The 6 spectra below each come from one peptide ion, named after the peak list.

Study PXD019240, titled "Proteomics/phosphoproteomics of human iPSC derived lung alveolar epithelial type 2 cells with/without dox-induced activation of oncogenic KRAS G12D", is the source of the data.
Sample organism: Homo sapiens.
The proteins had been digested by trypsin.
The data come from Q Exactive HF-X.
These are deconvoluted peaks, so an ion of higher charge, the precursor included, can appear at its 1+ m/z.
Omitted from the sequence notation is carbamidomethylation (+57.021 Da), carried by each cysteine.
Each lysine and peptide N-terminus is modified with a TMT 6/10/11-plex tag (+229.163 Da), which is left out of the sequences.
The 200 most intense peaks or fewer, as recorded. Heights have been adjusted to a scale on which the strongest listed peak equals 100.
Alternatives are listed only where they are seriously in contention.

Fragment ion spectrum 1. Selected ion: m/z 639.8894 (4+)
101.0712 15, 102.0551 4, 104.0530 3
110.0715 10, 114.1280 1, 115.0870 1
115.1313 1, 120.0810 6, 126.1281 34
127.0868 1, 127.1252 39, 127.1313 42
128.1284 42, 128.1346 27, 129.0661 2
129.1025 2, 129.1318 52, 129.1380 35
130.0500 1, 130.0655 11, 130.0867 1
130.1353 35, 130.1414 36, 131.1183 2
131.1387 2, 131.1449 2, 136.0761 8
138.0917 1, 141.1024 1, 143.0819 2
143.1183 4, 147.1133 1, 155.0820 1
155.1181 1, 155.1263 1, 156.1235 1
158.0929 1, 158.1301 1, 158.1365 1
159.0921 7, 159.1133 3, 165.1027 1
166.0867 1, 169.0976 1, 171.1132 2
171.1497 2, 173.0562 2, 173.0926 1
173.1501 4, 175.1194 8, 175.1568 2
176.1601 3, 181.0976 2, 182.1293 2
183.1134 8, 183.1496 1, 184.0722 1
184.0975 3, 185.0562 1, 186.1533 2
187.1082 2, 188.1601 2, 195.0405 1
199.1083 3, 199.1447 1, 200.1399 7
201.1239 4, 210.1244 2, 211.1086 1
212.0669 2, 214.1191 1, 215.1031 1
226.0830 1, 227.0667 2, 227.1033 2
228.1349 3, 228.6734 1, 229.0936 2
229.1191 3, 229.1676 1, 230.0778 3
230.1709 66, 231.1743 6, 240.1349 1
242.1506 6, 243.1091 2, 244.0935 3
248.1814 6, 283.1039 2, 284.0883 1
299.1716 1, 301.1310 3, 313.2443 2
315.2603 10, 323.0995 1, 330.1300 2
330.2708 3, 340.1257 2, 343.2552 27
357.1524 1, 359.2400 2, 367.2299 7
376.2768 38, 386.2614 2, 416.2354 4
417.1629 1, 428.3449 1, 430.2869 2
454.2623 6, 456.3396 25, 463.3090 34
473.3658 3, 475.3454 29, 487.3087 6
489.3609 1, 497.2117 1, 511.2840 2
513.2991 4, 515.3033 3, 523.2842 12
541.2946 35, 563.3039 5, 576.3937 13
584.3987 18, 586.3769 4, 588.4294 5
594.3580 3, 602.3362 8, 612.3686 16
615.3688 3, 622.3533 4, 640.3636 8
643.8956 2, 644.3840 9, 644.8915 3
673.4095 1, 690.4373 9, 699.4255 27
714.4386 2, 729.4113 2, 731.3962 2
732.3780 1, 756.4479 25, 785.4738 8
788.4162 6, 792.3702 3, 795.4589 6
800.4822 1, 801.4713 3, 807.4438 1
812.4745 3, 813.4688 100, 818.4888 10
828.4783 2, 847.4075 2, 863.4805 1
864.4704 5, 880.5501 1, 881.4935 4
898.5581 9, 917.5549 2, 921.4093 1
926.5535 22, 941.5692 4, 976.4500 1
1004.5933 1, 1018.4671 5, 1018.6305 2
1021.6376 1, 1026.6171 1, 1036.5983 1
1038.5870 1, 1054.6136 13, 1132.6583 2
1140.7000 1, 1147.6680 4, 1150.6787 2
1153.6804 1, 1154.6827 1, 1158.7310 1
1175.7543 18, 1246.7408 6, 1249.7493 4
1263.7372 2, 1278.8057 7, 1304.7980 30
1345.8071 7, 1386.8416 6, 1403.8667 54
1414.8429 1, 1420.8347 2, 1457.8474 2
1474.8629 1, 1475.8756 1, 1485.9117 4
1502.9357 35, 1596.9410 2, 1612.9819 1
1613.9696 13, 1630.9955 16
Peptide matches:
1. ILQDGGLQVVEKQNLSK: secure
Backbone bonds with an ion: 16 of 16 | Stretches of unproven order: none
Ions assigned: y1 376.2768, y2 463.3090, y3 576.3937, y4 690.4373, y5 818.4888, y6 1175.7543, y7 1304.7980, y8 1403.8667, y9 1502.9357, y10 1630.9955, b1 343.2552, b2 456.3396, b3 584.3987, b4 699.4255, b5 756.4479, b6 813.4688, b7 926.5535, b8 1054.6136, b9 1153.6804, y4-NH3 673.4095, y5-H2O 800.4822, y5-NH3 801.4713, y6-NH3 1158.7310, y7-H2O^2 643.8956, y7-NH3^2 644.3840, y8-NH3 1386.8416, y9-NH3 1485.9117, y10-H2O 1612.9819, y10-NH3 1613.9696, b6-H2O 795.4589, b8-H2O 1036.5983, a1 315.2603, a2 428.3449, a6 785.4738, a7 898.5581, a8 1026.6171, internal-GL-CO 143.1183, internal-GL 171.1132, internal-VV-CO 171.1497, internal-DG 173.0562, internal-LS-H2O 183.1134, internal-VV 199.1447, internal-QV-CO 200.1399, internal-LS 201.1239, internal-VE-H2O 211.1086, internal-QV 228.1349, internal-VE 229.1191, internal-DGG 230.0778, internal-LQ 242.1506, internal-QN 243.1091, internal-QD 244.0935, internal-GLQ 299.1716, internal-EK 487.3087, internal-VEK 586.3769, internal-EKQ 615.3688, internal-VEKQ 714.4386, internal-EKQN 729.4113, Q immonium 101.0712, E immonium 102.0551, cleaved tag 230.1709, reporter 126.1281, reporter 127.1252, reporter 127.1313, reporter 128.1284, reporter 128.1346, reporter 129.1318, reporter 129.1380, reporter 130.1353, reporter 130.1414, reporter 131.1387, reporter 131.1449, cleaved tag M+1 231.1743, y7-NH3^2 M+1 644.8915, b9 M+1 1154.6827

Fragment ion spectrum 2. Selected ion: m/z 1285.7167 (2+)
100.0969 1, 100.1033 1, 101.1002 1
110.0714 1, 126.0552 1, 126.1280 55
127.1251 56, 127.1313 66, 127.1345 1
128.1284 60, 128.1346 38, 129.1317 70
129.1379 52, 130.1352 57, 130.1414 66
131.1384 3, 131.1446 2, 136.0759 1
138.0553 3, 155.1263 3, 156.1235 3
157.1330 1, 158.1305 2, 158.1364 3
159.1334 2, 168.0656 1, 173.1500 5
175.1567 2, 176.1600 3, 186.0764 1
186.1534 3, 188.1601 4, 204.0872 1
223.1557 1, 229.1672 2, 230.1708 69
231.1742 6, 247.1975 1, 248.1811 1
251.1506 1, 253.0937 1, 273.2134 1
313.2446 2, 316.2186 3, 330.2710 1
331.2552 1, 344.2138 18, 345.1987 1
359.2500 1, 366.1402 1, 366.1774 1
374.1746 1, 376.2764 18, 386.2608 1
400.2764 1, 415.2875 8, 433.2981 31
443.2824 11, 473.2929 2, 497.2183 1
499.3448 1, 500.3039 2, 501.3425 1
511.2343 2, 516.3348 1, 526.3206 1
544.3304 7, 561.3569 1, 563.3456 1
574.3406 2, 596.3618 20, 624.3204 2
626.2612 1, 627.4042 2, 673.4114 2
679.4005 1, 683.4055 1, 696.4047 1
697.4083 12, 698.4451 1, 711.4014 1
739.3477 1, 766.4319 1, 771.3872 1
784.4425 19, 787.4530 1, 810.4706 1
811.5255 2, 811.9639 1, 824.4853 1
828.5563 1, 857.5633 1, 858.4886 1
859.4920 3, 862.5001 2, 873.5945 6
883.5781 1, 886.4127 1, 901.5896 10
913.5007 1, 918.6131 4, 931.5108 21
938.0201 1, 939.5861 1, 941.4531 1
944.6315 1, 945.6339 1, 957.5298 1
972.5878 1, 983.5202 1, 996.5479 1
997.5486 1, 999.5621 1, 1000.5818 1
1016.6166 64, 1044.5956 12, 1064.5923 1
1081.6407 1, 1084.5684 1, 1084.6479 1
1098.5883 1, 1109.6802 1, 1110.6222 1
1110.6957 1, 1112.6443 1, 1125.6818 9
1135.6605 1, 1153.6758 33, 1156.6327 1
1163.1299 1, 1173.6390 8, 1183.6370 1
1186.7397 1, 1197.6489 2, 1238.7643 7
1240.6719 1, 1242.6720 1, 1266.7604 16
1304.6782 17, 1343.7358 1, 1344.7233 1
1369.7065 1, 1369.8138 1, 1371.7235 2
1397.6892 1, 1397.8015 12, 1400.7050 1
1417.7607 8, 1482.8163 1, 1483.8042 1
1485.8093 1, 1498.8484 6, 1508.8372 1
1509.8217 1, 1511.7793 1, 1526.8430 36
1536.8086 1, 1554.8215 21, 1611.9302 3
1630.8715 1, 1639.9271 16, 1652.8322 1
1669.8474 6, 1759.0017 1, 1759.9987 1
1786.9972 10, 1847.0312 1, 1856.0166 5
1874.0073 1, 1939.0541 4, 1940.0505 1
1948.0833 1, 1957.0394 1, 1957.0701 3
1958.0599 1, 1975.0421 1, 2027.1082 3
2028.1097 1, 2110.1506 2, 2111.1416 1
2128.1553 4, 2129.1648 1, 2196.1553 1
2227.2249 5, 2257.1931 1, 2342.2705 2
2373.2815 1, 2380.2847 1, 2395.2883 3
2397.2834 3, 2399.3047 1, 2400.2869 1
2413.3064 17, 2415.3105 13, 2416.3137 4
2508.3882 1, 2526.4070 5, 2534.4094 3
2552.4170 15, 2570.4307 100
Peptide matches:
1. NVTKDHIMEIFSTYGK: secure
Backbone bonds with an ion: 15 of 15 | Stretches of unproven order: none
Ions assigned: y1 376.2764, y2 433.2981, y3 596.3618, y4 697.4083, y5 784.4425, y6 931.5108, y7 1044.5956, y8 1173.6390, y9 1304.6782, y10 1417.7607, y11 1554.8215, y12 1669.8474, y13 2027.1082, y14 2128.1553, y15 2227.2249, b1 344.2138, b2 443.2824, b3 544.3304, b4 901.5896, b5 1016.6166, b6 1153.6758, b7 1266.7604, b8 1397.8015, b9 1526.8430, b10 1639.9271, b11 1786.9972, y1-NH3 359.2500, y4-H2O 679.4005, y5-H2O 766.4319, y6-H2O 913.5007, y11-H2O 1536.8086, y12-NH3 1652.8322, y14-H2O 2110.1506, b3-H2O 526.3206, b4-H2O 883.5781, b6-H2O 1135.6605, b9-H2O 1508.8372, b9-NH3 1509.8217, b12-H2O 1856.0166, b13-H2O 1957.0701, a1 316.2186, a2 415.2875, a3 516.3348, a4 873.5945, a6 1125.6818, a7 1238.7643, a8 1369.8138, a9 1498.8484, a10 1611.9302, a11 1759.0017, parent 2570.4307, internal-HI-CO 223.1557, internal-HI 251.1506, internal-DH 253.0937, internal-DHI 366.1774, internal-IME 374.1746, internal-KD 473.2929, internal-DHIM 497.2183, internal-HIME 511.2343, internal-TKD 574.3406, internal-VTKD 673.4114, internal-TKDH 711.4014, H immonium 110.0714, Y immonium 136.0759, cleaved tag 230.1708, reporter 126.1280, reporter 127.1251, reporter 127.1313, reporter 127.1345, reporter 128.1284, reporter 128.1346, reporter 129.1317, reporter 129.1379, reporter 130.1352, reporter 130.1414, reporter 131.1384, reporter 131.1446, cleaved tag M+1 231.1742, a11 M+1 1759.9987, b13-H2O M+1 1958.0599, y13 M+1 2028.1097, y14-H2O M+1 2111.1416, y14 M+1 2129.1648

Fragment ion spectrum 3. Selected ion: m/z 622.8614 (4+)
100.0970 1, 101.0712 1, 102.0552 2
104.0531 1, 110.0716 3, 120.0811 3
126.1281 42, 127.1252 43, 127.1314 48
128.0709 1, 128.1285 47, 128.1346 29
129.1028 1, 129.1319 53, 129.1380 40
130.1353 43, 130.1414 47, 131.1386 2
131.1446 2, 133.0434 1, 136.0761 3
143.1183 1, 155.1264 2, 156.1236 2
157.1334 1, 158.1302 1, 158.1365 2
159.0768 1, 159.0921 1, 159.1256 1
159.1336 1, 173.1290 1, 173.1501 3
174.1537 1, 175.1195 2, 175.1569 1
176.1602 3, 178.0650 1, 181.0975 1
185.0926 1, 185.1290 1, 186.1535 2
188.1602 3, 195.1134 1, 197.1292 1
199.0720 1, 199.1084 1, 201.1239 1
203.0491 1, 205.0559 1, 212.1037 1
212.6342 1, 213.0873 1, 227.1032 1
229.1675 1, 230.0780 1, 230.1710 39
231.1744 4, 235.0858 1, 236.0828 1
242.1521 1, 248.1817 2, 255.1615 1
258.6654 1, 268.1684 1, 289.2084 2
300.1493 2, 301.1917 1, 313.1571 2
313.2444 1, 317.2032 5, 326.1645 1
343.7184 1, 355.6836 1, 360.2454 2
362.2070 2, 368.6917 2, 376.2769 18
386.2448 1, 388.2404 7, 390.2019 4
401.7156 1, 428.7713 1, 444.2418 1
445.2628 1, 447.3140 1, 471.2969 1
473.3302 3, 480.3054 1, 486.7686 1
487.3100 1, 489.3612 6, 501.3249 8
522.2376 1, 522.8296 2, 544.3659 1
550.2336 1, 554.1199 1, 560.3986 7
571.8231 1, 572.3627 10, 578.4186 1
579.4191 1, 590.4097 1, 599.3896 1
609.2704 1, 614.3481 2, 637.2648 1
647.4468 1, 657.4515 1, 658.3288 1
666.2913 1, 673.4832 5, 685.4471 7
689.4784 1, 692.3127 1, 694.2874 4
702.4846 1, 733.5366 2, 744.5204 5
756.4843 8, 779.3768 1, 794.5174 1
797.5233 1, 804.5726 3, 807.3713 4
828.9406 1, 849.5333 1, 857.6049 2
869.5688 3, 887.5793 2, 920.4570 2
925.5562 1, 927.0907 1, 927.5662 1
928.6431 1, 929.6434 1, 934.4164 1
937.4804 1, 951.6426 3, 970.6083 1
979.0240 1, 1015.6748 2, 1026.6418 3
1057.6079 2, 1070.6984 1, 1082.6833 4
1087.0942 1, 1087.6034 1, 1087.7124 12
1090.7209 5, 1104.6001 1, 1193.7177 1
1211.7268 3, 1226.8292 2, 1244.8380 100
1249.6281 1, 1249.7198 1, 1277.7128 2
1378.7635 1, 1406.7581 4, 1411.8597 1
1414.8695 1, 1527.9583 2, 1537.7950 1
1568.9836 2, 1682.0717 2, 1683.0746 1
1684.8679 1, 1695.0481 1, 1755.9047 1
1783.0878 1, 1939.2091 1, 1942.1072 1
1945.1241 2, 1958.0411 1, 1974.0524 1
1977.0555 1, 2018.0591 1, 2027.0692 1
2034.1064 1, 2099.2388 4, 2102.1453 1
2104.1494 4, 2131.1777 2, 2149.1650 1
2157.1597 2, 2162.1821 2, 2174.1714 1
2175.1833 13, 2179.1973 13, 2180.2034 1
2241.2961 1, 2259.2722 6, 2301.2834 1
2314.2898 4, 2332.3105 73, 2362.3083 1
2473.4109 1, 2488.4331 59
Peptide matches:
1. CCSGILKEMFAKK: probable
Backbone bonds with an ion: 12 of 12 | Stretches of unproven order: none
Ions assigned: y1 376.2769, y2 733.5366, y3 804.5726, y4 951.6426, y5 1082.6833, y6 1211.7268, y7 1568.9836, y8 1682.0717, y11 1939.2091, y12 2099.2388, b1 390.2019, b2 550.2336, b3 637.2648, b4 694.2874, b5 807.3713, b6 920.4570, b7 1277.7128, b8 1406.7581, b9 1537.7950, b10 1684.8679, b11 1755.9047, y6-H2O 1193.7177, a1 362.2070, a2 522.2376, a3 609.2704, a4 666.2913, a5 779.3768, a7 1249.7198, a8 1378.7635, parent 2488.4331, E immonium 102.0552, M immonium 104.0531, F immonium 120.0811, C(cam) immonium 133.0434, cleaved tag 230.1710, reporter 126.1281, reporter 127.1252, reporter 127.1314, reporter 128.1285, reporter 128.1346, reporter 129.1319, reporter 129.1380, reporter 130.1353, reporter 130.1414, reporter 131.1386, reporter 131.1446, cleaved tag M+1 231.1744, y8 M+1 1683.0746

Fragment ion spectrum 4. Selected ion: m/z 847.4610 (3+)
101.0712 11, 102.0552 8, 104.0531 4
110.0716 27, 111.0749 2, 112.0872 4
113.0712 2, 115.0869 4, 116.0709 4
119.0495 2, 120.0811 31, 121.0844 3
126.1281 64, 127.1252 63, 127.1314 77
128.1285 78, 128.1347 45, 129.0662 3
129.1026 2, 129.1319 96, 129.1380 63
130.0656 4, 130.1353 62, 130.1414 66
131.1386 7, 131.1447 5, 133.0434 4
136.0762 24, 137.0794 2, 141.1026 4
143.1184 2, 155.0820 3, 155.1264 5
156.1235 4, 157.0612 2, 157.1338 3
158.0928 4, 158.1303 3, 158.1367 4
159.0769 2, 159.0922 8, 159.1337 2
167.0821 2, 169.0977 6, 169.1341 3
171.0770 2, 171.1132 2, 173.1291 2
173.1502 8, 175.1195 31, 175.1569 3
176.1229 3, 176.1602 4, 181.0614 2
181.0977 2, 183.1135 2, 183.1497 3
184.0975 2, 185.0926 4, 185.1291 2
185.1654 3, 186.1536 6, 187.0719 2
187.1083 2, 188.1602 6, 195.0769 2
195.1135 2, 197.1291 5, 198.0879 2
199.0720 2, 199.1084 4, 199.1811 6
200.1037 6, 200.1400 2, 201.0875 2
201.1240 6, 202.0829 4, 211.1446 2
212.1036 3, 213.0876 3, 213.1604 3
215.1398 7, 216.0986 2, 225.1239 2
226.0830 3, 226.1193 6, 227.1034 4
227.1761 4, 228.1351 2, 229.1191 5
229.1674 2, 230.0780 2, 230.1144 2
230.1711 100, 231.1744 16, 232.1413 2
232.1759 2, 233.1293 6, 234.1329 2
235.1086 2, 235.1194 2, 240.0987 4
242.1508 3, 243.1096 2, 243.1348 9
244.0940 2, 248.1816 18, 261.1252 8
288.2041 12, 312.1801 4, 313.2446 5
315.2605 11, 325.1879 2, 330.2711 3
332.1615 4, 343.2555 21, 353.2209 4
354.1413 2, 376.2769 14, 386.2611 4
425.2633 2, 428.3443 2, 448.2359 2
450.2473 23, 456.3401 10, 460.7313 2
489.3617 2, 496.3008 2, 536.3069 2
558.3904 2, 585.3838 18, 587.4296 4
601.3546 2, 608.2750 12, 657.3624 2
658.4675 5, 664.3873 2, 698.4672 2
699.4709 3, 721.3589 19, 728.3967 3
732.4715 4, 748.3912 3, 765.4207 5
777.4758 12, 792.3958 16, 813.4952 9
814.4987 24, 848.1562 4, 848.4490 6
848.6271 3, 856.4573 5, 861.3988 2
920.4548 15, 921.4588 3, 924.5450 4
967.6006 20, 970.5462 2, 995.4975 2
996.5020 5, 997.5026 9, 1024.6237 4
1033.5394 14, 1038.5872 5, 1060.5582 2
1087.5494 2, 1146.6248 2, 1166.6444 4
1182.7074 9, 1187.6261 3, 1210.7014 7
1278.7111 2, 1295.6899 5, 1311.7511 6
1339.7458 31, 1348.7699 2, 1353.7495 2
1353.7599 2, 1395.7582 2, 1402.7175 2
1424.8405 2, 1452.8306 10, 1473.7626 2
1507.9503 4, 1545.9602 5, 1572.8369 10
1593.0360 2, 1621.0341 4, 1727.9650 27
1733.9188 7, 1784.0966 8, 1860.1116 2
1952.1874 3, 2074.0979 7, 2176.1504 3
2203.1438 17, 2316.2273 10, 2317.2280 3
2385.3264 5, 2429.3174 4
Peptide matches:
1. CM[Oxidation]ALAQLLVEQNFPAIAIHR: secure
Backbone bonds with an ion: 15 of 19 | Stretches of unproven order: C1-A3, P14-I16
Ions assigned: y1 175.1195, y2 312.1801, y3 425.2633, y4 496.3008, y7 777.4758, y8 924.5450, y9 1038.5872, y10 1166.6444, y11 1295.6899, b3 608.2750, b4 721.3589, b5 792.3958, b6 920.4548, b7 1033.5394, b8 1146.6248, y1-NH3 158.0928, b4-CH4SO 657.3624, b5-CH4SO 728.3967, b6-CH4SO 856.4573, internal-PAIA 353.2209, Q immonium 101.0712, E immonium 102.0552, M immonium 104.0531, H immonium 110.0716, R-NH3 immonium 112.0872, F immonium 120.0811, C(cam) immonium 133.0434, cleaved tag 230.1711, reporter 126.1281, reporter 127.1252, reporter 127.1314, reporter 128.1285, reporter 128.1347, reporter 129.1319, reporter 129.1380, reporter 130.1353, reporter 130.1414, reporter 131.1386, reporter 131.1447, H immonium M+1 111.0749, F immonium M+1 121.0844, y1 M+1 176.1229, cleaved tag M+1 231.1744, cleaved tag M+2 232.1759, b6 M+1 921.4588

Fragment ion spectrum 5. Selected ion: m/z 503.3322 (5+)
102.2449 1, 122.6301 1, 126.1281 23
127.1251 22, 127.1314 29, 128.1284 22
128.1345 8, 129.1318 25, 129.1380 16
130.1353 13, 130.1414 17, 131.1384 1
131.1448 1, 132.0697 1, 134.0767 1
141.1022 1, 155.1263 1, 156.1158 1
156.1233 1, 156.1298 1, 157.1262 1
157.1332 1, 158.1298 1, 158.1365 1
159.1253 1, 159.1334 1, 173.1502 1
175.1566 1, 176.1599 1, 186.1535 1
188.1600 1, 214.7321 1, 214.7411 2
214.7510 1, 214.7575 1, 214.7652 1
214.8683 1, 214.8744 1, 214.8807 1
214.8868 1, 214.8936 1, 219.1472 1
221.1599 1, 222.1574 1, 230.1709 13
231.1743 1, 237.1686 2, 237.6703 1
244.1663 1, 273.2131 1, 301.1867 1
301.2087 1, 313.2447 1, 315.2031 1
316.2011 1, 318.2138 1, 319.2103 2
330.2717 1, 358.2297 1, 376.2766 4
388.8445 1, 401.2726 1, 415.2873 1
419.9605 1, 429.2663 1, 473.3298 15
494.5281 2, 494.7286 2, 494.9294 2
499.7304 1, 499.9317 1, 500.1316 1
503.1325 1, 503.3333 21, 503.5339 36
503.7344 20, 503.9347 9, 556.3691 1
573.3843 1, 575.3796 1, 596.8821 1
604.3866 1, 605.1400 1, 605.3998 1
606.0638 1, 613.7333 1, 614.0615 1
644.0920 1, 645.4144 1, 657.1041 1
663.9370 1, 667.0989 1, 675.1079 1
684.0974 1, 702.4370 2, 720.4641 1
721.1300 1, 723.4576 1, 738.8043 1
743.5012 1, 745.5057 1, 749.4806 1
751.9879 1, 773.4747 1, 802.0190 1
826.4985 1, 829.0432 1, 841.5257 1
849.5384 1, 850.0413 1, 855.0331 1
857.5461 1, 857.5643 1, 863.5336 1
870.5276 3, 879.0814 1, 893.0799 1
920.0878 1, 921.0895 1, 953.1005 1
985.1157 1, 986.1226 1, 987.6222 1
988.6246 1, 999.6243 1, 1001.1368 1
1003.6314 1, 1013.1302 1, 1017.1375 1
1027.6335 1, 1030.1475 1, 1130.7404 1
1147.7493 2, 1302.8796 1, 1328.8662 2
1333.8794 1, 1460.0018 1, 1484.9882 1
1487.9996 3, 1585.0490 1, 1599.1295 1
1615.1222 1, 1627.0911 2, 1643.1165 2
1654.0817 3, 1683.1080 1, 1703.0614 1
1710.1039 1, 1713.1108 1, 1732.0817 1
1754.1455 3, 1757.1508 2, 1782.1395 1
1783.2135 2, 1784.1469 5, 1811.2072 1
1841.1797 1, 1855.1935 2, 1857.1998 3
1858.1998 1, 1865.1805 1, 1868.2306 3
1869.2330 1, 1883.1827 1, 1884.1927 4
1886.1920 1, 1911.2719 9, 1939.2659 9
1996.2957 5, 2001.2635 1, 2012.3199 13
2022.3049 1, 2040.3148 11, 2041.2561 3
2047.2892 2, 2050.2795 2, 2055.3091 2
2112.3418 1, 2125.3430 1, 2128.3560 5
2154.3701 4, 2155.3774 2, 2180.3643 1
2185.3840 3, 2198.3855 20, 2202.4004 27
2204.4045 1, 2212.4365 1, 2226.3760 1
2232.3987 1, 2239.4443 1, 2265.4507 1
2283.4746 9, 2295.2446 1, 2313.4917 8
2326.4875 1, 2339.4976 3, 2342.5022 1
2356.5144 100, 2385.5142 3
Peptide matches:
1. AGAAKAKKPAGATPK: secure
Backbone bonds with an ion: 12 of 14 | Stretches of unproven order: A4-K5
Ions assigned: y1 376.2766, y2 473.3298, y2^2 237.1686, y4 645.4144, y5 702.4370, y6 773.4747, y7 870.5276, y9 1585.0490, y14 2212.4365, b1 301.2087, b2 358.2297, b3 429.2663, b5 857.5643, b8 1643.1165, b10 1811.2072, b11 1868.2306, b12 1939.2659, b13 2040.3148, y3-H2O 556.3691, b13-H2O 2022.3049, a1 273.2131, a3 401.2726, a8 1615.1222, a10 1783.2135, a12 1911.2719, a13 2012.3199, parent-H2O^5 499.7304, parent-NH3^5 499.9317, parent^5 503.3333, cleaved tag 230.1709, reporter 126.1281, reporter 127.1251, reporter 127.1314, reporter 128.1284, reporter 128.1345, reporter 129.1318, reporter 129.1380, reporter 130.1353, reporter 130.1414, reporter 131.1384, reporter 131.1448, cleaved tag M+1 231.1743, y2^2 M+1 237.6703, parent-NH3^5 M+1 500.1316, parent^5 M+1 503.5339, parent^5 M+2 503.7344, parent^5 M+3 503.9347, b11 M+1 1869.2330

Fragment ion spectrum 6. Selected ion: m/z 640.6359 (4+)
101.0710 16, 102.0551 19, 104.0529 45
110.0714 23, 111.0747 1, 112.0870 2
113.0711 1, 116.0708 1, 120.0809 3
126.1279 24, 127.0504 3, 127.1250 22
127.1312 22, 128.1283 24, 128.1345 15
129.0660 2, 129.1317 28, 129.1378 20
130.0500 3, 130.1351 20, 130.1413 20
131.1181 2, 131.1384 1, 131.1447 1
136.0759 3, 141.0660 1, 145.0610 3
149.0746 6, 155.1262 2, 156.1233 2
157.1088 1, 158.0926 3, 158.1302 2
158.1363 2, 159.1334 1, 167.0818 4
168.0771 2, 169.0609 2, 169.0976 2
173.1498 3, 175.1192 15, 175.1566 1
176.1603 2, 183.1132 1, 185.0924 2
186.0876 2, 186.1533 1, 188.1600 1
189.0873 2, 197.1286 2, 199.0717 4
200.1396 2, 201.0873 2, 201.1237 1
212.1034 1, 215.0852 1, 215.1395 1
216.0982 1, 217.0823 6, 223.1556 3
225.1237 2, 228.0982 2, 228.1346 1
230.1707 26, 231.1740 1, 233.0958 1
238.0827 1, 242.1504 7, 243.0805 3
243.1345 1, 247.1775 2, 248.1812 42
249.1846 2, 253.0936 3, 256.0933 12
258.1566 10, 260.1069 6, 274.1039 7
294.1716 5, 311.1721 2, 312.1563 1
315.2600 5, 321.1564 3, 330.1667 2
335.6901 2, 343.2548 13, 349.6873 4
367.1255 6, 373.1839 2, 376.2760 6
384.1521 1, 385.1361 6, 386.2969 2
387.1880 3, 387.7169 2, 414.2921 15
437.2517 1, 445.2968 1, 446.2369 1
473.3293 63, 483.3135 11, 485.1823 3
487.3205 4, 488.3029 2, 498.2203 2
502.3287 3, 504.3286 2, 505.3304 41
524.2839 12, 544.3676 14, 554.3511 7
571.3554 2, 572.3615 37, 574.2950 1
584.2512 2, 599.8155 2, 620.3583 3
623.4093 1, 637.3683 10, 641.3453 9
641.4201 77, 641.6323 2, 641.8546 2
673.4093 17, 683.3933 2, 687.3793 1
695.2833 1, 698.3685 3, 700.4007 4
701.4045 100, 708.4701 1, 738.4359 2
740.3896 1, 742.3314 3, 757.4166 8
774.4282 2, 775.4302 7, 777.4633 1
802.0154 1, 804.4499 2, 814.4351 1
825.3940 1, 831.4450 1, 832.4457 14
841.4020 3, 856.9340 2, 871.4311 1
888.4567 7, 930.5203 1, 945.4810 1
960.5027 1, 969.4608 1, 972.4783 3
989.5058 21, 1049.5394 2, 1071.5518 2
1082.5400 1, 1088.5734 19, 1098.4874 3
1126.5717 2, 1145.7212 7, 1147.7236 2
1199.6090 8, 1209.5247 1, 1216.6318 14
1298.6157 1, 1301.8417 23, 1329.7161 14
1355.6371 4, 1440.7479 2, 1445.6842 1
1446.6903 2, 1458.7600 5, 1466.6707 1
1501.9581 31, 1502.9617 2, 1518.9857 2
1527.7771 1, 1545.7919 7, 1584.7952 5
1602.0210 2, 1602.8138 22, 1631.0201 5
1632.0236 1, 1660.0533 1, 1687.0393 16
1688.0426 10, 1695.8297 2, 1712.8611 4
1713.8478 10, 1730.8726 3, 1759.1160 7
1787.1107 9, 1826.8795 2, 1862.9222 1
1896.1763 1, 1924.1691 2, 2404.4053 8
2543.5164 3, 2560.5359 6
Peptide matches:
1. KLKEDISQGVHISVYR: probable
Backbone bonds with an ion: 9 of 15 | Stretches of unproven order: K1-D5, I6-S7, V14-Y15
Ions assigned: y1 175.1192, y3 437.2517, y4 524.2839, y5 637.3683, y6 774.4282, y6^2 387.7169, y8 930.5203, b5 1301.8417, b7 1501.9581, b9 1687.0393, y1-H2O 157.1088, y1-NH3 158.0926, y2-NH3 321.1564, Q immonium 101.0710, E immonium 102.0551, H immonium 110.0714, R-NH3 immonium 112.0870, Y immonium 136.0759, cleaved tag 230.1707, reporter 126.1279, reporter 127.1250, reporter 127.1312, reporter 128.1283, reporter 128.1345, reporter 129.1317, reporter 129.1378, reporter 130.1351, reporter 130.1413, reporter 131.1384, reporter 131.1447, H immonium M+1 111.0747, cleaved tag M+1 231.1740, b7 M+1 1502.9617, b9 M+1 1688.0426